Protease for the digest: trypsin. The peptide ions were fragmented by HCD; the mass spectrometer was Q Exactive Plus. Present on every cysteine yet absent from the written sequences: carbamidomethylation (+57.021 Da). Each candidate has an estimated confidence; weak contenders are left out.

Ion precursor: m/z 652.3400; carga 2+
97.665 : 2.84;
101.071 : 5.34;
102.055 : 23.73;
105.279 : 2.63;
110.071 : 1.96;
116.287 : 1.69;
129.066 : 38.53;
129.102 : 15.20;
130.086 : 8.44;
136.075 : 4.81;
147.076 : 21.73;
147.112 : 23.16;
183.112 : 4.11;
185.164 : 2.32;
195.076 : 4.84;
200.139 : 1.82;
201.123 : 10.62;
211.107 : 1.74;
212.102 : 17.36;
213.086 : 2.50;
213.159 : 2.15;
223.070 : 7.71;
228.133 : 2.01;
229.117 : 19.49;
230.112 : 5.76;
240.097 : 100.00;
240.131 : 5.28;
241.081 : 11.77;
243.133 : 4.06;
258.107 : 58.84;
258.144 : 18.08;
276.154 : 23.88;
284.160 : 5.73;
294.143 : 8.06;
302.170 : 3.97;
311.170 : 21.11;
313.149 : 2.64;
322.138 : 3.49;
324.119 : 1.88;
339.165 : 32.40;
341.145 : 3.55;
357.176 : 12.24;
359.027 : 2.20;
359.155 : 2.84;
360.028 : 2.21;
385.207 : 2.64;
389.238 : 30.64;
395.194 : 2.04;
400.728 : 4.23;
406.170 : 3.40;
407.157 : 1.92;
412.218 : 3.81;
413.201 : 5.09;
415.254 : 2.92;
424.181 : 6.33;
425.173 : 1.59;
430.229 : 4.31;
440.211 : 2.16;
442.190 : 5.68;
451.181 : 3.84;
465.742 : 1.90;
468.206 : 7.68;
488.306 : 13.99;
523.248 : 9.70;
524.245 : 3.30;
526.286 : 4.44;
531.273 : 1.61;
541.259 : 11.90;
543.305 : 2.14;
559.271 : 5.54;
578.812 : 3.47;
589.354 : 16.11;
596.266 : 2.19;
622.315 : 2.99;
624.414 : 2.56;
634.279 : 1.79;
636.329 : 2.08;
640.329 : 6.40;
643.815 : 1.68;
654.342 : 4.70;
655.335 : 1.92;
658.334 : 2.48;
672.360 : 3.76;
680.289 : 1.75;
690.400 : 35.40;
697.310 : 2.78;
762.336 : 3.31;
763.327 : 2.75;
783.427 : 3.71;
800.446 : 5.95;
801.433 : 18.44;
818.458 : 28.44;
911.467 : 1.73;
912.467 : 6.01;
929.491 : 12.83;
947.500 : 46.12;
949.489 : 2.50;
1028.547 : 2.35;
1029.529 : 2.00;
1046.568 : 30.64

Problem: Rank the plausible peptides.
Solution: EQVEQTTVIEK, probability 0.99

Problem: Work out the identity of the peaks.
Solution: Imm-Q 101.07, a(1) 102.06, y(1)-18 129.10, y(1)-17 130.09, y(1) 147.11, internal-TV-18 183.11, internal-VI-28 185.16, internal-QV-28 200.14, internal-TV 201.12, internal-VE-18 211.11, internal-VI 213.16, internal-QV 228.13, internal-VE 229.12, a(2) 230.11, b(2)-18 240.10, b(2)-17 241.08, internal-IE 243.13, b(2) 258.11, y(2)-18 258.14, y(2) 276.15, internal-TTV-18 284.16, internal-TTV 302.17, b(3)-18 339.17, internal-EQT-18 341.15, b(3) 357.18, internal-EQT 359.16, y(3) 389.24, y(7)-18^2+ 400.73, internal-TTVI 415.25, internal-QTTV 430.23, y(8)-17^2+ 465.74, b(4)-18 468.21, y(4) 488.31, y(10)-18^2+ 578.81, y(5) 589.35, b(5)-18 596.27, y(6) 690.40, b(6)-18 697.31, y(7)-18 800.45, y(7)-17 801.43, y(7) 818.46, y(8)-18 929.49, y(8) 947.50, y(9) 1046.57

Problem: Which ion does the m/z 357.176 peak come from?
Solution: It is b(3) at m/z 357.176: the first 3 residues (EQV), charge 1+.

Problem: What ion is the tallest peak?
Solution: Peak m/z 240.097 -> b(2)-18: the first 2 residues (EQ), charge 1+ after loss of water.

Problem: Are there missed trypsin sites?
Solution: Missed cleavages: none.

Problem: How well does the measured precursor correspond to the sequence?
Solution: The calculated m/z equals 652.3406; accordingly, the error equals -1.0 ppm.